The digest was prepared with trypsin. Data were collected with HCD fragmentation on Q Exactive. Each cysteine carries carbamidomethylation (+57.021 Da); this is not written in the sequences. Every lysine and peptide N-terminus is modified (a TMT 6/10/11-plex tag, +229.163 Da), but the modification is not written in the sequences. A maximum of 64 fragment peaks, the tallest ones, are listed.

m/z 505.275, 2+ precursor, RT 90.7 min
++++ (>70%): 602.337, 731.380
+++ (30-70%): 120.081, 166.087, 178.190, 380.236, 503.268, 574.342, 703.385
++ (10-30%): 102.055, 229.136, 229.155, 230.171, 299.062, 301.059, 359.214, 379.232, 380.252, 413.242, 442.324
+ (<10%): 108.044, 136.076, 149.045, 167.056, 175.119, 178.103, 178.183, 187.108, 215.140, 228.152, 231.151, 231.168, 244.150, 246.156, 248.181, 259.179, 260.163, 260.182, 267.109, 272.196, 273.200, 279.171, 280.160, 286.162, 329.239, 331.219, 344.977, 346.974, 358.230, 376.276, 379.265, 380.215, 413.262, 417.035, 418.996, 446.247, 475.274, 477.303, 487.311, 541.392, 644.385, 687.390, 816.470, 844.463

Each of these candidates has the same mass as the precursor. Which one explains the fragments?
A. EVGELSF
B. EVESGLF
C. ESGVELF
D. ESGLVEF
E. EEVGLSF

C (ESGVELF).

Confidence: fairly high, 95%
Labelled peaks: {"731.380": "b5", "602.337": "b4", "503.268": "b3", "120.081": "imm. F", "166.087": "y1", "574.342": "a4", "703.385": "a5", "230.171": "whole tag", "359.214": "b1", "102.055": "imm. E", "446.247": "b2", "279.171": "y2", "475.274": "a3", "844.463": "b6", "816.470": "a6", "331.219": "a1"}